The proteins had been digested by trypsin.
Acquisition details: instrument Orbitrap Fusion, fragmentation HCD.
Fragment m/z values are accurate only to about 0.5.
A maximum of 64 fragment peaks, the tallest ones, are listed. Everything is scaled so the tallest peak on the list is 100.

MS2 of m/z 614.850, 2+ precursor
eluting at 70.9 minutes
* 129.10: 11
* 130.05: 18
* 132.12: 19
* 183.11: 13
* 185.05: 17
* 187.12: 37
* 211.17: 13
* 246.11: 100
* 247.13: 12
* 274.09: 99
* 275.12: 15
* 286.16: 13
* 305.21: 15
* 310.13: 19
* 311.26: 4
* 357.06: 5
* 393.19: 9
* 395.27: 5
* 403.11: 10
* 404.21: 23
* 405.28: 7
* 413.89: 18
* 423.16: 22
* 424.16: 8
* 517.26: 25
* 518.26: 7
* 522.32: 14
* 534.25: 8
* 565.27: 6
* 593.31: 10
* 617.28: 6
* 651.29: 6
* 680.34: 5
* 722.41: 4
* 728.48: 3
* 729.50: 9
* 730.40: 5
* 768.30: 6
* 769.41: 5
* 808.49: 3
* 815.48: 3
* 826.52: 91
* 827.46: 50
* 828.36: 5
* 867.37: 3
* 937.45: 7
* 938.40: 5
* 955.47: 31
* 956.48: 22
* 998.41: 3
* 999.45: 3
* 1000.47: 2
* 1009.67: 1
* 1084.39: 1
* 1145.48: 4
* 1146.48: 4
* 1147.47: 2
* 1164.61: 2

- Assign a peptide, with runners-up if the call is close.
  {"SWEPLVIVASK": "99%"}

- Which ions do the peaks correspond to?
  a_2 at 246.11 | b_2 at 274.09 | y_8 at 826.52 | y_8 iso1 at 827.46 | y_9 at 955.47 | y_5 at 517.26 | y_4 at 404.21 | y_9 iso1 at 956.48 | y_1-NH3 at 130.05 | y_8++ at 413.89 | y_3 at 305.21 | y_1-H2O at 129.10 | b_3 at 403.11 | y_7 at 729.50 | y_4 iso1 at 405.28 | y_5 iso1 at 518.26 | y_9-H2O at 937.45 | y_7 iso1 at 730.40 | y_9-H2O iso1 at 938.40 | y_8-H2O at 808.49

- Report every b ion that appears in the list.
  b2 and b3.